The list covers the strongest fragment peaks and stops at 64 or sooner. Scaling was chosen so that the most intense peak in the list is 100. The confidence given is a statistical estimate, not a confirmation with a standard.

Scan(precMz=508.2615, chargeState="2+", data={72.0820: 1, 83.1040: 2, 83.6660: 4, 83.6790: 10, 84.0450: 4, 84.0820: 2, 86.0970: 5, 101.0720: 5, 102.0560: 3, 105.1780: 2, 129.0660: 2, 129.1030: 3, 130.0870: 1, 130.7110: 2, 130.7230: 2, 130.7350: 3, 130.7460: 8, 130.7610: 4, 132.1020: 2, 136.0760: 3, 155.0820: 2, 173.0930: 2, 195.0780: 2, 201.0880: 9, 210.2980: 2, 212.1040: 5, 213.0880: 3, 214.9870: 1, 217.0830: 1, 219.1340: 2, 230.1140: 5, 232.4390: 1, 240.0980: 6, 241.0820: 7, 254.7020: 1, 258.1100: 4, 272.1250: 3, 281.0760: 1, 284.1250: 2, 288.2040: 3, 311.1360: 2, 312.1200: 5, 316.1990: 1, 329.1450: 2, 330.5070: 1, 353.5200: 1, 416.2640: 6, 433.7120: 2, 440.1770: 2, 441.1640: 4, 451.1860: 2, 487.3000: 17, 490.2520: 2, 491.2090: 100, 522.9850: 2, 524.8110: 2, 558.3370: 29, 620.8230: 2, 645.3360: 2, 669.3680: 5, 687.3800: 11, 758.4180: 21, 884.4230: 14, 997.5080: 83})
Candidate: QEAEAAQRL
Certainty: confident, 99%
Mods: none; Molecular formula: C41H70N14O16; Calculated mass: 1014.5094 Da; Mass error: -1.0 ppm; Intensity explained: 37%; Cleavages seen: 7 of 8; Protein: Tubulin-folding cofactor B (TBCB, Q99426); Organism: Homo sapiens; Neutral mass: 1014.508 Da
Interpreted peaks: 84.0450 = imm E-18; 86.0970 = imm L/I; 101.0720 = a1; 102.0560 = imm E; 132.1020 = y1; 230.1140 = a2; 240.0980 = b2-18; 241.0820 = b2-17; 258.1100 = b2; 272.1250 = int. AEA; 288.2040 = y2; 311.1360 = b3-18; 312.1200 = b3-17; 329.1450 = b3; 416.2640 = y3; 433.7120 = b8-18^2; 440.1770 = b4-18; 441.1640 = b4-17; 487.3000 = y4; 558.3370 = y5; 669.3680 = y6-18; 687.3800 = y6; 758.4180 = y7; 884.4230 = b8

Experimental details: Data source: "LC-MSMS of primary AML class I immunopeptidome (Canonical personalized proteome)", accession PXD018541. Sample origin: Homo sapiens. About 98 million thawed leukemic blasts were snap-frozen. MHC class I peptides were immunopurified and analysed by label-free LC-MS/MS on a Q Exactive HF, mostly in two technical replicates per sample. Sample details: material: xenograft tumor from NSG mouse; clinical group: acute myeloid leukemia; extract: MHC class I peptides. Measurement was carried out with no protease digestion. Instrument: Q Exactive HF.